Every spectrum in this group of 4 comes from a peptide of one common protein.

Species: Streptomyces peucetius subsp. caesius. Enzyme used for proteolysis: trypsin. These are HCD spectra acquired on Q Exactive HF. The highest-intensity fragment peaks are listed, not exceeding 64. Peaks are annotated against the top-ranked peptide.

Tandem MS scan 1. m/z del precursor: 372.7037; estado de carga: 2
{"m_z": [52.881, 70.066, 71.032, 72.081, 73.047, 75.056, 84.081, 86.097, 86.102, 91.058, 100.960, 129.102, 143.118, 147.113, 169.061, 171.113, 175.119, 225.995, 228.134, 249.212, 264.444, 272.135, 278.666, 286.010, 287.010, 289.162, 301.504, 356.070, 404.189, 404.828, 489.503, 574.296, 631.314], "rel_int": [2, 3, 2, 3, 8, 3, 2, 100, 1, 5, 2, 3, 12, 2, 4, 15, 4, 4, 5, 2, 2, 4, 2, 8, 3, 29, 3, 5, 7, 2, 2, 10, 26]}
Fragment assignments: imm L/I 86.097 | a2+ 143.118 | b2+ 171.113 | y1+ 175.119 | b3+ 228.134 | y2-NH3+ 272.135 | y2+ 289.162 | y3+ 404.189 | y5+ 574.296 | y6+ 631.314
Proposed peptide: LGGIDNR
Match probability: 0.99
Could also be: nothing close

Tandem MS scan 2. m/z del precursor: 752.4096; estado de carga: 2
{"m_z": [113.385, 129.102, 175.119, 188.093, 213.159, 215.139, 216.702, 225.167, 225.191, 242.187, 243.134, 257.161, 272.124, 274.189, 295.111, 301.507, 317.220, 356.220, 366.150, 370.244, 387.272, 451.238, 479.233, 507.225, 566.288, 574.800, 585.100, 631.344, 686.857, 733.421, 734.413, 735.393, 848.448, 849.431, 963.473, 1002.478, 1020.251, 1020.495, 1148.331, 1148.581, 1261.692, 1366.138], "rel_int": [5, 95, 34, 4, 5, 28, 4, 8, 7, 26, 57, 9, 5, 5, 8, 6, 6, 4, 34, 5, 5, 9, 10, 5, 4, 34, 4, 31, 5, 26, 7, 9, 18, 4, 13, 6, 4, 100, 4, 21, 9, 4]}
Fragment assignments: y1+ 175.119 | internal VL 213.159 | a2+ 215.139 | internal LK 242.187 | b2+ 243.134 | b3+ 356.220 | y3-NH3+ 370.244 | y3+ 387.272 | y11-NH3++ 566.288 | y11++ 574.800 | y12++ 631.344 | y13-H2O++ 686.857 | y7+ 733.421 | y8+ 848.448 | y9+ 963.473 | y10-H2O+ 1002.478 | y10+ 1020.495 | y11+ 1148.581
Proposed peptide: IELKGDDGSTTVLR
Match probability: 0.98
Could also be: nothing close

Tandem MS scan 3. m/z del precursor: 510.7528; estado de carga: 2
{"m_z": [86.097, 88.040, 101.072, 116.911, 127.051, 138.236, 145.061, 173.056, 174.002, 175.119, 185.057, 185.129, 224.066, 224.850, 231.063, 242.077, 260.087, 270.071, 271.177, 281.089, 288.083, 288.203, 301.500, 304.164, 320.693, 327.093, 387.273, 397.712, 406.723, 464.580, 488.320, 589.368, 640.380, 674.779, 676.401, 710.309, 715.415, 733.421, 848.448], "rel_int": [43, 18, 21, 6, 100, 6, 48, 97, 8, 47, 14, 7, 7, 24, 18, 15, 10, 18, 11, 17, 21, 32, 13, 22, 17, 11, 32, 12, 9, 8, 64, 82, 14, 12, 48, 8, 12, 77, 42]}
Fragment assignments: imm L/I 86.097 | imm D 88.040 | a2+ 145.061 | b2+ 173.056 | y1+ 175.119 | internal DD 231.063 | a3+ 260.087 | b3-H2O+ 270.071 | y2-NH3+ 271.177 | b3+ 288.083 | y2+ 288.203 | b4-H2O+ 327.093 | y3+ 387.273 | y4+ 488.320 | y5+ 589.368 | y6+ 676.401 | y7-H2O+ 715.415 | y7+ 733.421 | y8+ 848.448
Proposed peptide: GDDGSTTVLR
Match probability: 0.99
Could also be: nothing close

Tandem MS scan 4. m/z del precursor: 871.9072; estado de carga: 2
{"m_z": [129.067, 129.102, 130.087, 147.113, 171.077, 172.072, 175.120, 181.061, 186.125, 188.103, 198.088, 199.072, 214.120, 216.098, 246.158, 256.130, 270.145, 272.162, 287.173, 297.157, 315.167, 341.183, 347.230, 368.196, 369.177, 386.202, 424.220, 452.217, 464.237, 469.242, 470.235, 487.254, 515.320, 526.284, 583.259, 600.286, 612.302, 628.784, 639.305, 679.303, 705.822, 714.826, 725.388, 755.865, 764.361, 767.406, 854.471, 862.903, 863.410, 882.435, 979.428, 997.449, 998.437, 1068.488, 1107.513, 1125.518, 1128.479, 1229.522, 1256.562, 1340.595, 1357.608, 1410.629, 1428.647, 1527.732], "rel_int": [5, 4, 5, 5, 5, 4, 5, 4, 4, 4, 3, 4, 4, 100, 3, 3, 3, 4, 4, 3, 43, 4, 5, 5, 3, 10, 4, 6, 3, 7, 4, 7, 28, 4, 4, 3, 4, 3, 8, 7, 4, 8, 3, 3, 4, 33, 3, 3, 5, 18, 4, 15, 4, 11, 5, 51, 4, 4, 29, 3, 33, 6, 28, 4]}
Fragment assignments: internal GA 129.067 | y1-H2O+ 129.102 | y1-NH3+ 130.087 | y1+ 147.113 | internal NV-CO 186.125 | a2+ 188.103 | b2-H2O+ 198.088 | b2-NH3+ 199.072 | internal NV 214.120 | b2+ 216.098 | internal VAT 272.162 | a3+ 287.173 | b3-H2O+ 297.157 | b3+ 315.167 | b4-H2O+ 368.196 | b4-NH3+ 369.177 | b4+ 386.202 | y4+ 464.237 | b5-H2O+ 469.242 | b5+ 487.254 | b6-H2O+ 600.286 | y11++ 628.784 | y12++ 679.303 | y13-H2O++ 705.822 | y13++ 714.826 | y14++ 764.361 | y6+ 767.406 | precursor-H2O++ 862.903 | precursor-H2O++ isotope 863.410 | y7+ 882.435 | y9+ 1068.488 | y10-H2O+ 1107.513 | y10+ 1125.518 | y11+ 1256.562 | y12+ 1357.608 | y13-H2O+ 1410.629 | y13+ 1428.647
Proposed peptide: TNVATMGADDFRSTEK
Match probability: 0.99
Could also be: nothing close

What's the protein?
Isocitrate dehydrogenase [NADP] (OGH68_02870, A0ABY6I0M4).

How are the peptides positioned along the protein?
TNVATMGADDFRSTEK (171-186), IELKGDDGSTTVLR (198-211), GDDGSTTVLR (202-211), LGGIDNR (649-655).

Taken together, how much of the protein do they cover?
37 out of 739 residues (5%).